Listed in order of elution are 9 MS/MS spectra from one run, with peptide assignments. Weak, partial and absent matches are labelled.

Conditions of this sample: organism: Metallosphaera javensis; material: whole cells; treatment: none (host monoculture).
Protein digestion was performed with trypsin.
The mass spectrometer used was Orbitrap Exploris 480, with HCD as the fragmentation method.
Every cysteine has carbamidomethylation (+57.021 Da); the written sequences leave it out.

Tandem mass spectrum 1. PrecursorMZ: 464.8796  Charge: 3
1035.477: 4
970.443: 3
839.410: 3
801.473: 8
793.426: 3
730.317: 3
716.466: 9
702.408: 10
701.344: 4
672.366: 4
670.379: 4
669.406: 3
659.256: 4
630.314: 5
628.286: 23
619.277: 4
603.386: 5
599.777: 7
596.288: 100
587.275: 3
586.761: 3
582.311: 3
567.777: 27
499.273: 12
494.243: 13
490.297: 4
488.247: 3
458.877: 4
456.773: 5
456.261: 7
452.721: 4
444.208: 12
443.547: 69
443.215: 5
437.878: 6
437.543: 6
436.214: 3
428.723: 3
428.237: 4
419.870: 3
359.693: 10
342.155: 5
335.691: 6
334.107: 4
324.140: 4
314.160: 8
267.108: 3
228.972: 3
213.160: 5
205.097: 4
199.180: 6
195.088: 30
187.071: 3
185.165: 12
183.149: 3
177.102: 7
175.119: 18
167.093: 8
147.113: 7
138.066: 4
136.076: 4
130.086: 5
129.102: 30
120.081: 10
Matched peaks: {"175.119": "y1 +R", "599.777": "y10^2", "628.286": "y11^2 +G", "195.088": "b2 +HG", "342.155": "b3 +F", "659.256": "b6 +MGE", "428.237": "y3-NH3", "499.273": "y4-NH3", "630.314": "y5-NH3", "619.277": "y11-H2O^2", "167.093": "a2", "314.160": "a3", "458.877": "parent-H2O^3", "120.081": "F immonium"}
Best match: HGFMGESMANRR
Confidence: 0.90

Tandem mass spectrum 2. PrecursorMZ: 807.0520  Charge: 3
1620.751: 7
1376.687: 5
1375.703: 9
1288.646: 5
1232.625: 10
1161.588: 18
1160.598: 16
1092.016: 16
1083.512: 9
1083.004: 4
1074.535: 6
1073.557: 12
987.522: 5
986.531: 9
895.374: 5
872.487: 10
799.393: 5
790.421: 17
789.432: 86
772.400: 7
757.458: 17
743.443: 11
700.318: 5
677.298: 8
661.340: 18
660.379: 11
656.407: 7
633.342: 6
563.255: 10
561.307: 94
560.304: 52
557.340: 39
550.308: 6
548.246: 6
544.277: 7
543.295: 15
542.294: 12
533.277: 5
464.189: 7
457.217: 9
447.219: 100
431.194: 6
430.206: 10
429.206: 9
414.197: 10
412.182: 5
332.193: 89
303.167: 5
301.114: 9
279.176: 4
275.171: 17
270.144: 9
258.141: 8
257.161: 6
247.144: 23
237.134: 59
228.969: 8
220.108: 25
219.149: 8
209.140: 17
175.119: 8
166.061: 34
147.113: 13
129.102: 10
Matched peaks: {"175.119": "y1 +R", "557.340": "y5", "279.176": "y5^2", "656.407": "y6 +V", "757.458": "y7 +T", "872.487": "y8 +D", "986.531": "y9 +N", "1073.557": "y10 +S", "1160.598": "y11 +S", "1288.646": "y12 +Q", "1375.703": "y13 +S", "1620.751": "y15 +NM", "1092.016": "y20^2", "237.134": "b2 +VH", "563.255": "b5 +PND", "700.318": "b6 +H", "799.393": "b7 +V", "457.217": "b8^2 +N", "1083.004": "y20-H2O^2", "1083.512": "y20-NH3^2", "209.140": "a2", "270.144": "internal-PTA", "464.189": "internal-HPND", "677.298": "internal-PNDHVN"}
Best match: VHPNDHVNMSQSSNDTVPTAIR
Confidence: 0.99

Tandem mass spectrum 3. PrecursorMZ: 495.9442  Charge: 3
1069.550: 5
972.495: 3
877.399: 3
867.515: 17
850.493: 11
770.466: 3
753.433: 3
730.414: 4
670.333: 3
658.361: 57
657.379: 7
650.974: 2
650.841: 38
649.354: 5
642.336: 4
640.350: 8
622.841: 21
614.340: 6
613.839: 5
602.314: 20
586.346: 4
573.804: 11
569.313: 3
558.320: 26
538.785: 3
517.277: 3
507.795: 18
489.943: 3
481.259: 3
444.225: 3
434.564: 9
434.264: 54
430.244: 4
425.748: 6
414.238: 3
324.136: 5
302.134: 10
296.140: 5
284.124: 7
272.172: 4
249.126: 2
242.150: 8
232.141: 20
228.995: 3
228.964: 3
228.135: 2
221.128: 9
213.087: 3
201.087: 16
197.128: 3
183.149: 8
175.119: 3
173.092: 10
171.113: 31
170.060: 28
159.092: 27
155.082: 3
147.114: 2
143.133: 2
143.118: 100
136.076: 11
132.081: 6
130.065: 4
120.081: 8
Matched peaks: {"175.119": "y1 +R", "272.172": "y2 +P", "586.346": "y5 +GTR", "657.379": "y6 +A", "770.466": "y7 +I", "867.515": "y8 +P", "434.264": "y8^2", "507.795": "y9^2 +F", "558.320": "y10^2 +T", "622.841": "y11^2 +E", "658.361": "y12^2 +A", "171.113": "b2 +GI", "242.150": "b3 +A", "569.313": "y5-NH3", "640.350": "y6-NH3", "753.433": "y7-NH3", "850.493": "y8-NH3", "425.748": "y8-NH3^2", "613.839": "y11-H2O^2", "649.354": "y12-H2O^2", "143.118": "a2", "489.943": "parent-H2O^3", "173.092": "internal-AE-CO", "201.087": "internal-AE", "221.128": "internal-TF-CO", "249.126": "internal-TF", "284.124": "internal-AET-H2O", "302.134": "internal-AET", "120.081": "F immonium", "614.340": "y11-H2O^2 isotope"}
Best match: GIAETFPIAGTRPR
Confidence: 0.99

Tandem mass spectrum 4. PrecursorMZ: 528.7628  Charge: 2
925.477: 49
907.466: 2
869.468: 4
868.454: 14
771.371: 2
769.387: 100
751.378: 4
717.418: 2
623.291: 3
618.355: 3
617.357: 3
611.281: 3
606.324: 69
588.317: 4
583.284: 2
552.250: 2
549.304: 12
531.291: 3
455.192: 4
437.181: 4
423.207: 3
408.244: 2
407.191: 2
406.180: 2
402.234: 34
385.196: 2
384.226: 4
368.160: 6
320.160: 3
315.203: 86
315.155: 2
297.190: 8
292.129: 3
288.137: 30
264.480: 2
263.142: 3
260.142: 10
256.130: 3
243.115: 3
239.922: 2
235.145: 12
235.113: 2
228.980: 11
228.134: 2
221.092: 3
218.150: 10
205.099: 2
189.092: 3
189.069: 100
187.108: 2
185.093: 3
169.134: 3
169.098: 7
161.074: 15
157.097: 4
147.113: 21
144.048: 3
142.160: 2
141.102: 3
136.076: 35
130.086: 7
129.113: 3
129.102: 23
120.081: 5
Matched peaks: {"147.113": "y1 +K", "218.150": "y2 +A", "315.203": "y3 +P", "402.234": "y4 +S", "549.304": "y5 +F", "606.324": "y6 +G", "769.387": "y7 +Y", "385.196": "y7^2", "868.454": "y8 +V", "925.477": "y9 +G", "189.069": "b2 +MG", "288.137": "b3 +V", "129.102": "y1-H2O", "130.086": "y1-NH3", "297.190": "y3-H2O", "384.226": "y4-H2O", "531.291": "y5-H2O", "588.317": "y6-H2O", "751.378": "y7-H2O", "907.466": "y9-H2O", "161.074": "a2", "260.142": "a3", "141.102": "internal-PA-CO", "157.097": "internal-GV", "169.098": "internal-PA", "185.093": "internal-SP", "205.099": "internal-GF", "221.092": "internal-YG", "256.130": "internal-SPA", "292.129": "internal-GFS", "320.160": "internal-GVY", "368.160": "internal-YGF", "455.192": "internal-YGFS", "120.081": "F immonium", "136.076": "Y immonium"}
Best match: MGVYGFSPAK
Confidence: 0.99

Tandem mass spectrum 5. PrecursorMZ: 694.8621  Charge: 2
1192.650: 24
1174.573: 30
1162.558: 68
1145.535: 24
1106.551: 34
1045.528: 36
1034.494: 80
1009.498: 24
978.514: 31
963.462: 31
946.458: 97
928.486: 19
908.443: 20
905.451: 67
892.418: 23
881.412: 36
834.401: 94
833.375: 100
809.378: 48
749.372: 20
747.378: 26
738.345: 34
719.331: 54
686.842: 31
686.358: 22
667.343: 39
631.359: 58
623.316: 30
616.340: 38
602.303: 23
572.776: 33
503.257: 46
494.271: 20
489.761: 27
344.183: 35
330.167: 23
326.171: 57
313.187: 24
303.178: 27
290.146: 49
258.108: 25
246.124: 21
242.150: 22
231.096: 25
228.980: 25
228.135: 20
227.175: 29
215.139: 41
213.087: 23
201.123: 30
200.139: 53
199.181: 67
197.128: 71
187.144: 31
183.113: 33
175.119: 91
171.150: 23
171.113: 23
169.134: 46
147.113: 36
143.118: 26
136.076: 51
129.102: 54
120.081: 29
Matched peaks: {"175.119": "y1 +R", "303.178": "y2 +Q", "503.257": "y4 +AE", "616.340": "y5 +I", "747.378": "y6 +M", "905.451": "y8 +AS", "1034.494": "y9 +E", "1162.558": "y10 +Q", "227.175": "b2 +IL", "1145.535": "y10-NH3", "572.776": "y10-H2O^2", "199.181": "a2"}
Best match: ILQEASMIAEQR
Confidence: 0.99

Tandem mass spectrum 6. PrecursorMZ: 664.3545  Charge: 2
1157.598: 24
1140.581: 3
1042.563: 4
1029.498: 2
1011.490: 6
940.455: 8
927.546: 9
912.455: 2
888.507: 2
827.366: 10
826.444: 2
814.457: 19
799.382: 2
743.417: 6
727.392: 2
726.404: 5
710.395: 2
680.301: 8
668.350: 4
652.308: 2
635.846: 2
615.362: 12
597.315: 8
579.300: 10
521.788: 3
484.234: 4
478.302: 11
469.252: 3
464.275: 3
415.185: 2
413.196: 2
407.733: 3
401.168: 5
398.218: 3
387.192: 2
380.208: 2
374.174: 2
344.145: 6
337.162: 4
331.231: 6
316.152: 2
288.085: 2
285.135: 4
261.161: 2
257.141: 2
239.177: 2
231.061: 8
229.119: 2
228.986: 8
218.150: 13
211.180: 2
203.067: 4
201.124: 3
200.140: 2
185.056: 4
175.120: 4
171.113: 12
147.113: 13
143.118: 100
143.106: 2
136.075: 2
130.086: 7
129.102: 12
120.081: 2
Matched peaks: {"147.113": "y1 +K", "218.150": "y2 +A", "331.231": "y3 +L", "478.302": "y4 +F", "615.362": "y5 +H", "743.417": "y6 +Q", "814.457": "y7 +A", "407.733": "y7^2", "927.546": "y8 +I", "464.275": "y8^2", "1042.563": "y9 +D", "521.788": "y9^2", "1157.598": "y10 +D", "579.300": "y10^2", "635.846": "y11^2 +I", "171.113": "b2 +GI", "401.168": "b4 +DD", "129.102": "y1-H2O", "130.086": "y1-NH3", "200.140": "y2-H2O", "201.124": "y2-NH3", "143.118": "a2", "203.067": "internal-DD-CO", "229.119": "internal-ID", "231.061": "internal-DD", "257.141": "internal-HF-CO", "261.161": "internal-FL", "285.135": "internal-HF", "337.162": "internal-AQH", "344.145": "internal-IDD", "398.218": "internal-HFL", "413.196": "internal-QHF", "415.185": "internal-DDIA", "484.234": "internal-AQHF", "120.081": "F immonium"}
Best match: GIDDIAQHFLAK
Confidence: 0.99

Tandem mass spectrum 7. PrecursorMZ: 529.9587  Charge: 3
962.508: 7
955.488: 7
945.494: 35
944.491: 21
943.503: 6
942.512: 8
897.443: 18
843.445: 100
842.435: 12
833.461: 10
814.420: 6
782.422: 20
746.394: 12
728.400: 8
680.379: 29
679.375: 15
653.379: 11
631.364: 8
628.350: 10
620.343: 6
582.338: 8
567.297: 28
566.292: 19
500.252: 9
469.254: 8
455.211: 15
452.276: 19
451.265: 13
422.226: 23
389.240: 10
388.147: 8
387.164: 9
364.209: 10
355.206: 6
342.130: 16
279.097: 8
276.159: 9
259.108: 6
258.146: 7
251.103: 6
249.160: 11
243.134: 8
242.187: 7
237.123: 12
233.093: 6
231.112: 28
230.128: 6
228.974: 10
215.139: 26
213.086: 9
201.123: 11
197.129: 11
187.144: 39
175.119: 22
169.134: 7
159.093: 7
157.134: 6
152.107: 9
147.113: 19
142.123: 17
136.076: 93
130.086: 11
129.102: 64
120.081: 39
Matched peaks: {"147.113": "y1 +K", "276.159": "y2 +E", "389.240": "y3 +I", "631.364": "y5 +EI", "746.394": "y6 +D", "843.445": "y7 +P", "422.226": "y7^2", "942.512": "y8 +V", "129.102": "y1-H2O", "130.086": "y1-NH3", "258.146": "y2-H2O", "259.108": "b2-NH3", "387.164": "b3-H2O", "388.147": "b3-NH3", "500.252": "b4-H2O", "628.350": "b5-H2O", "728.400": "b6-NH3", "364.209": "b6-H2O^2", "342.130": "internal-PDE", "455.211": "internal-PDEI", "120.081": "F immonium"}
Best match: QFELKVPDEIIEK
Confidence: 0.99
Looks chimeric with: YDEALFFR (2+), giving y1 175.119, b2 279.097, y3 469.254, y4 582.338, y5 653.379, y6 782.422, y7 897.443

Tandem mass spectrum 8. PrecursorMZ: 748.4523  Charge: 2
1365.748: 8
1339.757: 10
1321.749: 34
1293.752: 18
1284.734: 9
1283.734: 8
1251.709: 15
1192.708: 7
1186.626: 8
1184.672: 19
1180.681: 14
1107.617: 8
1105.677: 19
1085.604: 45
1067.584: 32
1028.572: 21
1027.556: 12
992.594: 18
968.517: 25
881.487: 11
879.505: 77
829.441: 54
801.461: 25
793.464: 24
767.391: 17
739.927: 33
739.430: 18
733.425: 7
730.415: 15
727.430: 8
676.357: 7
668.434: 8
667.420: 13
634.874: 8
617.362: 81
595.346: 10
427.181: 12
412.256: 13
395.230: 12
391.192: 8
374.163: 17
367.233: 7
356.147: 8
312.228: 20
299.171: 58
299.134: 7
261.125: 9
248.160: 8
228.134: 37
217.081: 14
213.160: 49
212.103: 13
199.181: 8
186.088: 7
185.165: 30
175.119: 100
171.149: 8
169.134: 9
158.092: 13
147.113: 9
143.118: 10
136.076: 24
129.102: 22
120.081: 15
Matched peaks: {"175.119": "y1 +R", "730.415": "y7", "801.461": "y8 +A", "1028.572": "y11 +GGI", "1085.604": "y12 +G", "1184.672": "y13 +V", "1283.734": "y14 +V", "213.160": "b2 +VI", "312.228": "b3 +V", "158.092": "y1-NH3", "1067.584": "y12-H2O", "185.165": "a2", "739.927": "parent-NH3^2", "228.134": "internal-GGI", "299.171": "internal-GGIA", "1284.734": "y14 isotope"}
Best match: VIVVGGGIAGTIVANR
Confidence: 0.90

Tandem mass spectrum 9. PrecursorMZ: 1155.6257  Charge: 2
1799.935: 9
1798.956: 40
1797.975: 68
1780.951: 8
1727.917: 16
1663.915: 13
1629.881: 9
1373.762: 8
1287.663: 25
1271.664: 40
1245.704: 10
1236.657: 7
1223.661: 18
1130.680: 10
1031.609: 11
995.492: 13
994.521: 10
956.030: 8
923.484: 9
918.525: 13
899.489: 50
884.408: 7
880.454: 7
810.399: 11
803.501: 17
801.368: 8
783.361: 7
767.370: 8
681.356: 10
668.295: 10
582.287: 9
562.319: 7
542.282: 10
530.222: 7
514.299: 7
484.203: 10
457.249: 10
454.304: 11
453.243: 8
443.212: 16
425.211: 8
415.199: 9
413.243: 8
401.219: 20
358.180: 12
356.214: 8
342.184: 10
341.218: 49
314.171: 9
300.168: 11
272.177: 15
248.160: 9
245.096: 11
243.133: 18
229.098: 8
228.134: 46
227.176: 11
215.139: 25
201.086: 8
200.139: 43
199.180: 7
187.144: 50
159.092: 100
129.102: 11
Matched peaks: {"1271.664": "y13", "1727.917": "y17", "228.134": "b2 +NI", "341.218": "b3 +L", "454.304": "b4 +L", "129.102": "y1-H2O", "1663.915": "y17-CH4SO", "810.399": "b7-NH3", "923.484": "b8-NH3", "200.139": "a2", "314.171": "internal-AIE", "358.180": "internal-PM[Oxidation]I", "453.243": "internal-PGGGAI", "457.249": "internal-PM[Oxidation]IV"}
Best match: NILLEPM[Oxidation]IVPGGGAIEVELAMK
Confidence: 0.60
Other possibilities: none of these (0.40)